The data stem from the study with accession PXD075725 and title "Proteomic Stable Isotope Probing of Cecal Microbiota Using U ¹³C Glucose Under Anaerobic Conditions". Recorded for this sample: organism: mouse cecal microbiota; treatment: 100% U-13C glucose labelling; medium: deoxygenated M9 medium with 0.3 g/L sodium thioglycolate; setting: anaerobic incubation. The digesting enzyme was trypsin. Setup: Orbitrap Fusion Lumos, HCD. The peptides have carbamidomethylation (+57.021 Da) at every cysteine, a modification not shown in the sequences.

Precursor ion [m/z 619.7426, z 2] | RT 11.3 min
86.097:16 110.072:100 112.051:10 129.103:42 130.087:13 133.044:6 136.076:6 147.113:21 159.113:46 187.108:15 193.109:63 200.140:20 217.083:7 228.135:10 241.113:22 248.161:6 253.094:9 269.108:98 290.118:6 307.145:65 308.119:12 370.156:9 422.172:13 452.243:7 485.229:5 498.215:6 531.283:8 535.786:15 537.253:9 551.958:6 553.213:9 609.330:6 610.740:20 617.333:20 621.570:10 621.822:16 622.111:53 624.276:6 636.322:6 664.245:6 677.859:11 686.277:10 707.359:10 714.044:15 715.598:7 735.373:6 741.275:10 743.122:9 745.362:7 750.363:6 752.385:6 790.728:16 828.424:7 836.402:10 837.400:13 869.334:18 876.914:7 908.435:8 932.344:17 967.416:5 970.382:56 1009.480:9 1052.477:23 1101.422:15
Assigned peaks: y1 147.113 | y2 307.145 | y3 422.172 | y4 553.213 | y6 741.275 | y8 869.334 | y9 970.382 | y10 1101.422 | b2 269.108 | b3 370.156 | b5 498.215 | b7 686.277 | b9 932.344 | y1-H2O 129.103 | y1-NH3 130.087 | y2-NH3 290.118 | a2 241.113 | p-H2O++ 610.740 | imm H 110.072 | imm C(cam) 133.044
Likeliest peptide: HMTGAGMMDCK (confidence 0.99)
Theoretical neutral mass: 1237.4712 Da
Precursor error: -0.5 ppm
Explained intensity: 50%
Bonds covered: 8 of 10
Measured neutral mass: 1237.471 Da
Order taken from the database: G4-A5, G6-M7